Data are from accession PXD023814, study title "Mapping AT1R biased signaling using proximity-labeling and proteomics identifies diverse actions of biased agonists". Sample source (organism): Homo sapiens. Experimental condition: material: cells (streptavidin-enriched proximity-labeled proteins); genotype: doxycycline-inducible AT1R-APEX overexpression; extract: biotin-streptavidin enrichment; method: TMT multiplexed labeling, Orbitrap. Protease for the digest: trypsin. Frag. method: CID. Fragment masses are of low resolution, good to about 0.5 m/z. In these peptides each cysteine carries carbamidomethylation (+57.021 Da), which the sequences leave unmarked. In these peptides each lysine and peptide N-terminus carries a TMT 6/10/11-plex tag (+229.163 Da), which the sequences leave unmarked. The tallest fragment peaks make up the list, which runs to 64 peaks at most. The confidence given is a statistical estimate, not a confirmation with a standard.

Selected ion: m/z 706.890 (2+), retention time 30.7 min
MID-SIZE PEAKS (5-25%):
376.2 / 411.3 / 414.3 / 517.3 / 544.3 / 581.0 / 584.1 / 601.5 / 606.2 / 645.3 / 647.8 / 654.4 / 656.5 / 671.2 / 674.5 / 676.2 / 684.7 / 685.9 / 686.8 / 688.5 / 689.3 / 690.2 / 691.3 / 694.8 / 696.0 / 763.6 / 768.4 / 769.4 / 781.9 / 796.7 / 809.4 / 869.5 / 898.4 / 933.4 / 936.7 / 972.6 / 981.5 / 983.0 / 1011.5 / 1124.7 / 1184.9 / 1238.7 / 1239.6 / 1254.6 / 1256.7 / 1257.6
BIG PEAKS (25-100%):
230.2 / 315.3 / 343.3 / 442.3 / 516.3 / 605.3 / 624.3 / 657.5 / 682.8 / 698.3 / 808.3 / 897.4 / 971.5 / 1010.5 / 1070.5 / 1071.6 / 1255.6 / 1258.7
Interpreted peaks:
* 315.3 = a1
* 343.3 = b1
* 414.3 = a2
* 442.3 = b2
* 516.3 = y4
* 517.3 = y4 13C
* 605.3 = b3
* 606.2 = b3 13C
* 645.3 = y5
* 698.3 = p-H2O 2+
* 768.4 = b4
* 769.4 = b4 13C
* 808.3 = y6
* 809.4 = y6 13C
* 869.5 = a5
* 897.4 = b5
* 898.4 = b5 13C
* 971.5 = y7
* 972.6 = y7 13C
* 1010.5 = b6
* 1011.5 = b6 13C
* 1070.5 = y8
* 1071.6 = y8 13C
* 1124.7 = b7
* 1238.7 = b8
Top hit: IVYYELNNR [99%]
Modified residues: only the fixed ones | Molecular formula: C62[13C]4H102N15[15N]O18 | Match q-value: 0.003 | Neutral mass: 1411.765 Da